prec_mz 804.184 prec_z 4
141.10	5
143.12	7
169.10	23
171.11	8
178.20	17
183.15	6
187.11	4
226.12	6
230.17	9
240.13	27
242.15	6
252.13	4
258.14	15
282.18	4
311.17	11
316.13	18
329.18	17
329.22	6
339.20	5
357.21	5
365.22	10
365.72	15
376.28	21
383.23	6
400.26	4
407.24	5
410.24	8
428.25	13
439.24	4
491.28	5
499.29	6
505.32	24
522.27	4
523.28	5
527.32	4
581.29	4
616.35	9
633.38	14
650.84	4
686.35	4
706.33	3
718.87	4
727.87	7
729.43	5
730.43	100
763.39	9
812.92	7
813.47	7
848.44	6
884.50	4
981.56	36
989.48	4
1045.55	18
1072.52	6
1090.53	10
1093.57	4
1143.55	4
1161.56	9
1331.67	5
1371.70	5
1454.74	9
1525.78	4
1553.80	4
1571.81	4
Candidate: VSAVAVAPTSVHSSVGHTPIATVPAM[Oxidation]PQEK[TMT6plex]
Match probability: 0.90
Chemical formula: C138[13C]4H234N37[15N]O44S
Explained intensity: 72%
Protein: Ribosome-binding protein 1 (Rrbp1, Q99PL5)
Organism: Mus musculus
Residues whose order the peaks leave open: V1-S2, A7-V23, P24-A25
Peak assignments: 730.43 [y(4)], 981.56 [y(7)-CH4SO], 240.13 [b(3)-H2O], 505.32 [y(2)], 169.10 [b(2)-H2O], 376.28 [y(1)], 316.13 [internal-PAM[Oxidation]], 1045.55 [y(7)], 329.18 [internal-SAVA], 258.14 [b(3)], 365.72 [y(4)^2], 633.38 [y(3)], 428.25 [b(5)], 616.35 [y(3)-NH3], 230.17 [cleaved tag], 410.24 [b(5)-H2O], 171.11 [internal-AV], 143.12 [internal-AV-CO], 813.47 [y(5)-CH4SO], 329.22 [a(4)], 383.23 [internal-TPIA], 242.15 [internal-AVA], 226.12 [internal-PQ], 339.20 [b(4)-H2O], 523.28 [y(7)^2], 491.28 [y(7)-CH4SO^2], 357.21 [b(4)], 407.24 [y(5)-CH4SO^2], 400.26 [a(5)], 884.50 [y(6)-CH4SO], 439.24 [y(5)^2], 282.18 [internal-PIA], 187.11 [b(2)], 522.27 [internal-PTSVH], 527.32 [b(6)]

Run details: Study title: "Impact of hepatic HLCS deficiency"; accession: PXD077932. Sample species: Mus musculus. Liver lysed in 8 M urea/TEAB, digested with LysC and trypsin, TMT 10-plex labelled, basic pH reverse-phase fractionation into 24 fractions, each run 2 h on Easy nLC 1200 with Orbitrap Fusion Lumos, HCD MS2. Experimental condition: run type: fraction series; material: liver; genotype: Hlcs floxed; time: 24 h fasted; tmt mix: eGFP-injected control and iCre-injected Hlcs liver knockout; fraction: 13. enzyme=trypsin. Which instrument and fragmentation? Orbitrap Fusion Lumos and HCD.